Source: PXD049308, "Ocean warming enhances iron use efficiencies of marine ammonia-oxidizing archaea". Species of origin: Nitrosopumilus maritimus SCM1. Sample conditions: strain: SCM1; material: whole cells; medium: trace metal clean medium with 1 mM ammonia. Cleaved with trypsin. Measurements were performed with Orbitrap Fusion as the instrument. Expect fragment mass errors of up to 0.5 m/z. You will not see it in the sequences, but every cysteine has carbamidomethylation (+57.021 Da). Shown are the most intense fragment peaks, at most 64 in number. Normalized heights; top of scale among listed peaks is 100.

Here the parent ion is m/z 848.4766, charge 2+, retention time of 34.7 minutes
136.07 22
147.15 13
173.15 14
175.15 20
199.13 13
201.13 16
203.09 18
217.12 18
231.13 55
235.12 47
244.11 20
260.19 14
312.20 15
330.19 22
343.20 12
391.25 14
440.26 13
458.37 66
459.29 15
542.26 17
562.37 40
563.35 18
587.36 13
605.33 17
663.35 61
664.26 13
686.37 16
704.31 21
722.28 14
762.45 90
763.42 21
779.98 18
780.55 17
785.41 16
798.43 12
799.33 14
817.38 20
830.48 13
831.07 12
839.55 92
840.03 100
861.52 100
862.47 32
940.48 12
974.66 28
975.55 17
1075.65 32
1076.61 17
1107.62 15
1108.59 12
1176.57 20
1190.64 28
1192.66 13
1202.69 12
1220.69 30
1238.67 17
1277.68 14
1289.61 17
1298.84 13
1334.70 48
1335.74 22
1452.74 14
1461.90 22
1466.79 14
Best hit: HPYTQGLLQSIPTLK
Confidence: 99%
Competing matches: none found
Mods: none
Molecular formula: C78H126N20O22
Matched intensity: 26%
Cleavages seen: 6 of 14
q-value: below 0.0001
Precursor neutral mass: 1694.939 Da
Order taken from the database: T4-I11, P12-T13
Assigned peaks:
136.07 22 immonium Y
147.15 13 y1
173.15 14 n/a
175.15 20 n/a
199.13 13 n/a
201.13 16 n/a
203.09 18 n/a
217.12 18 b2-H2O
231.13 55 n/a
235.12 47 b2
244.11 20 n/a
260.19 14 y2
312.20 15 n/a
330.19 22 n/a
343.20 12 y3-H2O
391.25 14 n/a
440.26 13 y4-H2O
458.37 66 y4
459.29 15 y4+i
542.26 17 n/a
562.37 40 n/a
563.35 18 n/a
587.36 13 n/a
605.33 17 n/a
663.35 61 n/a
664.26 13 n/a
686.37 16 n/a
704.31 21 n/a
722.28 14 n/a
762.45 90 n/a
763.42 21 n/a
779.98 18 y14²⁺
780.55 17 n/a
785.41 16 n/a
798.43 12 n/a
799.33 14 n/a
817.38 20 n/a
830.48 13 n/a
831.07 12 n/a
839.55 92 parent-H2O²⁺
840.03 100 n/a
861.52 100 n/a
862.47 32 n/a
940.48 12 n/a
974.66 28 n/a
975.55 17 n/a
1075.65 32 n/a
1076.61 17 n/a
1107.62 15 b10-H2O
1108.59 12 n/a
1176.57 20 n/a
1190.64 28 n/a
1192.66 13 n/a
1202.69 12 n/a
1220.69 30 b11-H2O
1238.67 17 b11
1277.68 14 n/a
1289.61 17 n/a
1298.84 13 y12
1334.70 48 n/a
1335.74 22 n/a
1452.74 14 n/a
1461.90 22 y13
1466.79 14 n/a